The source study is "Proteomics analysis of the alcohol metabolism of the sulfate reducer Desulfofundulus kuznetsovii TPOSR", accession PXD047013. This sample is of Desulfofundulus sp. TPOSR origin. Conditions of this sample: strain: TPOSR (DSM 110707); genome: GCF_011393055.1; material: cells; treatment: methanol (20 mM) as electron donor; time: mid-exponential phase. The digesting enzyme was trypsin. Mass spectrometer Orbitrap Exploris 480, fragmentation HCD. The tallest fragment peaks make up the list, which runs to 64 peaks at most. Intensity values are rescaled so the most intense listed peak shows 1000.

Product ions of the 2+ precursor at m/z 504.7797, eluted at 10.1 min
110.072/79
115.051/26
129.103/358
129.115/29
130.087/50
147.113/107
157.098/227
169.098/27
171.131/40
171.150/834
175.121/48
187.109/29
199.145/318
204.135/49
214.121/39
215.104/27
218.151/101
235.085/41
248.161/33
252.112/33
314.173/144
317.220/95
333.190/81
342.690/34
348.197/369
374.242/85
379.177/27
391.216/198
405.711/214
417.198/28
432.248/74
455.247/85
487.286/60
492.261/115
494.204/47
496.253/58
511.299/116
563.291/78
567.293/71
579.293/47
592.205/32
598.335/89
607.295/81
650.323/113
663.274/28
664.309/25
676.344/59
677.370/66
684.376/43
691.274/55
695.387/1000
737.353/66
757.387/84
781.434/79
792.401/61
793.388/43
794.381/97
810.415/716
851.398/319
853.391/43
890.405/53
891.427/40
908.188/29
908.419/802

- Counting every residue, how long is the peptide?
  10 amino acid residues.

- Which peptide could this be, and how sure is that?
  VVDPSHGIGK
P(correct): 99%

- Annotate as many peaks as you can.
  y1	147.11
y2	204.14
y3	317.22
y4	374.24
y5	511.30
y6	598.34
y7	695.39
y7++	348.20
y8	810.42
y8++	405.71
y9++	455.25
b2	199.15
b3	314.17
y1-H2O	129.10
y1-NH3	130.09
y2-NH3	187.11
y7-H2O	677.37
y8-H2O	792.40
y8-NH3	793.39
a2	171.15
internal VD	215.10
internal PSHG	379.18
internal PSHGI	492.26
imm(H)	110.07

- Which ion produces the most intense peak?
  The ion y7 gives the peak at m/z 695.387; it corresponds to the last 7 residues (PSHGIGK), charge 1+.

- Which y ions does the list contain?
  y1, y2, y3, y4, y5, y6, y7, y8 and y9.

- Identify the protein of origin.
  3-deoxy-D-arabinoheptulosonate-7-phosphate synthase (SAMN02745219_02016, A0A1M6HH23, Desulfofundulus thermosubterraneus), residues 267 to 276.